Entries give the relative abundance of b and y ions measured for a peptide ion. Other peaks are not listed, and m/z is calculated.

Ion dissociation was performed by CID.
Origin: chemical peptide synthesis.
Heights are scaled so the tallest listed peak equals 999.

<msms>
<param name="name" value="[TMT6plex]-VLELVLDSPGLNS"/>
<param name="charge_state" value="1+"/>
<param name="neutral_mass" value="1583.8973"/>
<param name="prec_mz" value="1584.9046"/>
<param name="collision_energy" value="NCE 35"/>
<mz_array>442.323 571.365 684.449 783.518 896.602 1011.629 1098.661 1195.714 1252.735 1365.819 1479.862</mz_array>
<intensity_array>10 250 320 480 280 999 549 20 60 140 200</intensity_array>
<annotation>"b2" "b3" "b4" "b5" "b6" "b7" "b8" "b9" "b10" "b11" "b12"</annotation>
</msms>

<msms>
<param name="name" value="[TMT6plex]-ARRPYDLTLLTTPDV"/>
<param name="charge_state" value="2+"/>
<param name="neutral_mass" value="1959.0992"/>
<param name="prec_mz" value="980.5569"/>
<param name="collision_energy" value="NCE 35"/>
<mz_array>330.166 613.410 658.388 714.930 765.454 815.978 864.504 873.526 922.017 988.553 1101.637</mz_array>
<intensity_array>10 20 20 40 20 30 20 90 999 60 10</intensity_array>
<annotation>"y3" "b3" "b9^2+" "b10^2+" "b11^2+" "b12^2+" "b13^2+" "b5" "b14^2+" "b6" "b7"</annotation>
</msms>

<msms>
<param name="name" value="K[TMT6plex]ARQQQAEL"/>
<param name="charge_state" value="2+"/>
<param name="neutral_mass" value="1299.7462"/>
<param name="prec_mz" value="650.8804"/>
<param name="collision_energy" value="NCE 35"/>
<mz_array>357.235 421.264 429.302 485.293 520.812 585.403 713.462 841.521 872.458 943.496 969.579 1040.616</mz_array>
<intensity_array>20 60 70 150 230 999 20 20 30 10 10 30</intensity_array>
<annotation>"b4^2+" "b5^2+" "b2" "b6^2+" "b7^2+" "b3" "b4" "b5" "y7" "y8" "b6" "b7"</annotation>
</msms>

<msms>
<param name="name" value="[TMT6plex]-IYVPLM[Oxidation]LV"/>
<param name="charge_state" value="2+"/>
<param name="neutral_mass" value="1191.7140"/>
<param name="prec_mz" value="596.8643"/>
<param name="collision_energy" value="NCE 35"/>
<mz_array>231.170 343.254 378.206 491.290 506.318 605.386 702.439 815.523 850.474 962.558 1075.642</mz_array>
<intensity_array>280 320 320 240 280 959 599 440 80 999 80</intensity_array>
<annotation>"y2" "b1" "y3" "y4" "b2" "b3" "b4" "b5" "y7" "b6" "b7"</annotation>
</msms>

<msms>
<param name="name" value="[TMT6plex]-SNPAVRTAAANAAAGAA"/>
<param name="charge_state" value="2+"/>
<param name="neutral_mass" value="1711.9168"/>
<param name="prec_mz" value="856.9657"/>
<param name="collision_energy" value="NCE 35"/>
<mz_array>317.202 431.225 528.298 549.317 557.802 584.835 599.335 641.847 677.375 698.403 698.868 712.894 748.413 758.379 776.923 812.442 1015.528 1026.589 1097.626 1114.596 1168.664 1282.686 1353.744 1396.729 1424.781</mz_array>
<intensity_array>10 40 10 20 10 30 40 150 190 60 70 240 50 20 999 889 40 30 30 20 30 90 30 30 20</intensity_array>
<annotation>"b1" "y6" "b3" "b9^2+" "y13^2+" "b10^2+" "b4" "y15^2+" "b12^2+" "b5" "y16^2+" "b13^2+" "b14^2+" "y10" "b15^2+" "b16^2+" "y12" "b8" "b9" "y13" "b10" "y15" "b12" "y16" "b13"</annotation>
</msms>

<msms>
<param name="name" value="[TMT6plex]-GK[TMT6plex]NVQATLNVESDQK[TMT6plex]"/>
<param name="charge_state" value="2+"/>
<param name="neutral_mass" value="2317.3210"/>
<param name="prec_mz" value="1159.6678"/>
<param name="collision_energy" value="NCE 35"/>
<mz_array>376.276 504.334 619.361 635.898 644.450 692.919 706.393 742.453 758.492 806.975 835.436 837.947 850.491 857.561 908.004 934.504 972.034 985.620 1016.576 1048.547 1056.657 1161.631 1262.679 1270.788 1333.716 1384.831 1461.775 1483.900 1560.843 1612.942 1674.886 1699.974 1815.001 1943.060</mz_array>
<intensity_array>92 500 82 10 51 61 245 31 214 71 163 31 41 153 92 235 61 316 112 245 245 10 204 214 265 133 133 245 71 347 82 51 999 143</intensity_array>
<annotation>"y1" "y2" "y3" "b8^2+" "b2" "b9^2+" "y4" "b10^2+" "b3" "b11^2+" "y5" "y13^2+" "b12^2+" "b4" "b13^2+" "y6" "b14^2+" "b5" "y14^2+" "y7" "b6" "y8" "y9" "b8" "y10" "b9" "y11" "b10" "y12" "b11" "y13" "b12" "b13" "b14"</annotation>
</msms>

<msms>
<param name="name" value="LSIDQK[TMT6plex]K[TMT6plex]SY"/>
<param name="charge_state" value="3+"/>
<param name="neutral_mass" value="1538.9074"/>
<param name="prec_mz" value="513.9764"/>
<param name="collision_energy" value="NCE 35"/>
<mz_array>182.081 201.123 269.113 313.689 314.207 429.234 457.779 492.318 556.347 557.293 613.861 626.371 636.408 670.403 679.924 713.919</mz_array>
<intensity_array>62 104 208 31 31 114 250 291 354 260 687 458 697 999 52 458</intensity_array>
<annotation>"y1" "b2" "y2" "y3^2+" "b3" "b4" "b6^2+" "y4^2+" "y5^2+" "b5" "y6^2+" "y3" "b7^2+" "y7^2+" "b8^2+" "y8^2+"</annotation>
</msms>

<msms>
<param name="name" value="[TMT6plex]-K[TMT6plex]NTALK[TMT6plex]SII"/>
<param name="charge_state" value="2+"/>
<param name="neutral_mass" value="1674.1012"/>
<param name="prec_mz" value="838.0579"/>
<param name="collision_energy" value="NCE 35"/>
<mz_array>544.847 587.428 672.453 689.476 701.471 715.969 772.511 802.560 873.556 974.645 986.640 1088.688 1343.898</mz_array>
<intensity_array>20 194 673 173 153 999 877 194 224 71 173 204 10</intensity_array>
<annotation>"y8^2+" "b1" "b6^2+" "y4" "b2" "b7^2+" "b8^2+" "y5" "b4" "y7" "b5" "y8" "b6"</annotation>
</msms>